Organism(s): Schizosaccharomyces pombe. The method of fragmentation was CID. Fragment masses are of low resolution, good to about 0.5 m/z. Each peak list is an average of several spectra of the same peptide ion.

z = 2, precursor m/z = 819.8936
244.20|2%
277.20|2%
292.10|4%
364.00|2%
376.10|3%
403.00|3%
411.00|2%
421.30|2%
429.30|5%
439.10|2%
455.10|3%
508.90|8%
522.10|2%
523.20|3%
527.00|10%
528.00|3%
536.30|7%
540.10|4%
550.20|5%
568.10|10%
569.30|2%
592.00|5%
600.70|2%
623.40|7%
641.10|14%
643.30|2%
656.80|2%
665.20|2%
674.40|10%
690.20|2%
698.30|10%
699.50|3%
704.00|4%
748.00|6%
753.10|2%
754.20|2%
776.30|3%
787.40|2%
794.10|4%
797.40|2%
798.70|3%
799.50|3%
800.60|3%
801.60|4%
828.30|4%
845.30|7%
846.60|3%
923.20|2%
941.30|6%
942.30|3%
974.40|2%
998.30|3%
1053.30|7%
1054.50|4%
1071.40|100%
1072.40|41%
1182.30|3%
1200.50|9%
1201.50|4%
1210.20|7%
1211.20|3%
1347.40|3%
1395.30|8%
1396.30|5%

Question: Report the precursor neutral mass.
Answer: Computed: 1637.773 Da. Method: (m/z − 1.00728) × 2.

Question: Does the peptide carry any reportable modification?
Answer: No, nothing to report.

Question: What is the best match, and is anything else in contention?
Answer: SGFFEPEFGPDGKPK
How sure: 99%

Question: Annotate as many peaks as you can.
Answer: 292.10: b3 | 429.30: y4 | 439.10: b4 | 527.00: y10-H2O²⁺ or y5-NH3 | 536.30: y10²⁺ | 540.10: a5 | 550.20: b5-H2O | 568.10: b5 | 600.70: y11²⁺ | 641.10: y6 | 665.20: b6 | 674.40: y12²⁺ | 698.30: y7 | 794.10: b7 | 828.30: y8-NH3 | 845.30: y8 | 923.20: b8-H2O | 941.30: b8 | 942.30: b8 isotope | 974.40: y9 | 998.30: b9 | 1071.40: y10 | 1072.40: y10 isotope | 1200.50: y11 | 1201.50: y11 isotope | 1395.30: b13 | 1396.30: b13 isotope